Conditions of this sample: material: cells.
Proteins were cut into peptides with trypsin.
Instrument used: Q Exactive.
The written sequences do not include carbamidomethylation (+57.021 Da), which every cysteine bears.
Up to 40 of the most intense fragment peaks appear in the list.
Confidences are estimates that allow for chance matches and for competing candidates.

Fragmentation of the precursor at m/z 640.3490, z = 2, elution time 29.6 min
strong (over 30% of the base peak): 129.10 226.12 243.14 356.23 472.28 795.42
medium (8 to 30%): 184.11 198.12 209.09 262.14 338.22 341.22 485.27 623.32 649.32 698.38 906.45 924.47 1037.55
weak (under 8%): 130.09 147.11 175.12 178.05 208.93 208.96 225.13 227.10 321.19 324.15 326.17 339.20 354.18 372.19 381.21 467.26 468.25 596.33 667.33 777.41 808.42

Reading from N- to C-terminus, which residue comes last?
Lysine [K].

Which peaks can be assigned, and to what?
mz,ion
147.11,y1 +K
262.14,y2 +D
472.28,y4 +PI
698.38,y6 +PE
795.42,y7 +P
924.47,y8 +E
1037.55,y9 +I
243.14,b2 +NK
356.23,b3 +I
485.27,b4 +E
808.42,b7 +PPE
129.10,y1-H2O
130.09,y1-NH3
777.41,y7-H2O
906.45,y8-H2O
225.13,b2-H2O
226.12,b2-NH3
338.22,b3-H2O
339.20,b3-NH3
467.26,b4-H2O
468.25,b4-NH3
209.09,int. EP-H2O
227.10,int. EP
324.15,int. EPP
326.17,int. PID
649.32,int. PPEPID

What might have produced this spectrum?
NKIEPPEPIDK
Estimated probability: 0.99

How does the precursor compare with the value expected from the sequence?
The computed m/z is 640.3483; the error is therefore +1.2 ppm.

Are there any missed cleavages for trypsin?
1 found, after K2.

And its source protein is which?
Glutamine synthetase (RAM_06235, A0A9R0NSC7), residues 389 to 399.

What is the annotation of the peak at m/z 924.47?
Peak at m/z 924.47, assigned y8: the last 8 residues (EPPEPIDK), charge 1+.